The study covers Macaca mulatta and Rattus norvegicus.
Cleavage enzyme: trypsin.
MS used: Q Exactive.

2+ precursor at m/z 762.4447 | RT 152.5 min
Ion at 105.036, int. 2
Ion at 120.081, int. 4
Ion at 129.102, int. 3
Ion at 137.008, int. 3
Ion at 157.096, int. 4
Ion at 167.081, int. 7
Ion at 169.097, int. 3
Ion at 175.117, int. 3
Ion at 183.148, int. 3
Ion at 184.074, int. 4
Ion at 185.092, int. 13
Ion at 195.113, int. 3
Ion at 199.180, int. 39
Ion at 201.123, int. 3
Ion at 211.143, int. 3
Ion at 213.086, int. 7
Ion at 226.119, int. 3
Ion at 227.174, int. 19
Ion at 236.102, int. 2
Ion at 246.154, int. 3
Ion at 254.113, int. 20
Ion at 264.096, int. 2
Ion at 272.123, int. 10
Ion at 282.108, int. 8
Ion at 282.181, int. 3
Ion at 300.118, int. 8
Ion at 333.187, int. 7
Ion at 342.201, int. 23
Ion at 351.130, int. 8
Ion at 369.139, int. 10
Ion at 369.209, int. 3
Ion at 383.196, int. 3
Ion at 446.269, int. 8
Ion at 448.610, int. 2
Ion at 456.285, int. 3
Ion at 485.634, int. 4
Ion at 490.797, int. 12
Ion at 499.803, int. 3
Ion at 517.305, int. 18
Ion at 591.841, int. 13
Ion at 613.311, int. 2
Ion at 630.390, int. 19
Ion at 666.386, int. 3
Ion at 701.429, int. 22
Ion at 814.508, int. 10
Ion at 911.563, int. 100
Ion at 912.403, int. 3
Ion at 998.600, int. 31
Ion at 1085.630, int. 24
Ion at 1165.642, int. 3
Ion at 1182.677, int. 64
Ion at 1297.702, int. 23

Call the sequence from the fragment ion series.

The 2+ precursor ion, m/z 762.4447, has neutral mass 1522.875 Da.

y ions: C-terminus first, starting mass water plus a proton (19.018):
y1 175.117: +156.099 = R
y2 246.154: +71.037 = A
y3 333.187: +87.033 = S
y4 446.269: +113.082 = L/I
y5 517.305: +71.036 = A
y6 630.390: +113.085 = L/I
y7 701.429: +71.039 = A
y8 814.508: +113.079 = L/I
y9 911.563: +97.055 = P
y10 998.600: +87.037 = S
y11 1085.630: +87.030 = S
y12 1182.677: +97.047 = P
y13 1297.702: +115.025 = D
Gap from the last y ion to MH+: 226.18 = a gap consistent with L/I + L/I

The b ions, taken from the N-terminus, build up from a proton (1.007):
b2 227.174: +226.167 = a gap consistent with L/I + L/I
b3 342.201: +115.027 = D
b ion 613.311: +271.110 = a gap that could be D + R

From these steps alone: <gap 226.167>DPSSPLALALSAR. L stands for leucine or isoleucine, which have the same mass.

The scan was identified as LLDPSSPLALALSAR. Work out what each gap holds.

Gap 226.167 -> LL (226.168)
Its calculated mass is 1522.872 Da, and the precursor gives 1522.875.

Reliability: confident
Marked peaks: 175.117: y(1) | 246.154: y(2) | 333.187: y(3) | 446.269: y(4) | 517.305: y(5) | 630.390: y(6) | 701.429: y(7) | 814.508: y(8) | 911.563: y(9) | 456.285: y(9) 2+ | 998.600: y(10) | 499.803: y(10) 2+ | 1085.630: y(11) | 1182.677: y(12) | 591.841: y(12) 2+ | 1297.702: y(13) | 227.174: b(2) | 342.201: b(3) | 613.311: b(6) | 490.797: y(10)-H2O 2+ | 1165.642: y(12)-NH3 | 199.180: a(2) | 157.096: PS-CO internal | 167.081: PS-H2O internal | 183.148: PL-CO internal | 185.092: PS internal | 201.123: LS internal | 211.143: PL internal | 213.086: DP internal | 254.113: PSS-H2O internal | 272.123: PSS internal | 282.108: DPS-H2O internal | 282.181: PLA internal | 300.118: DPS internal | 369.209: SPLA internal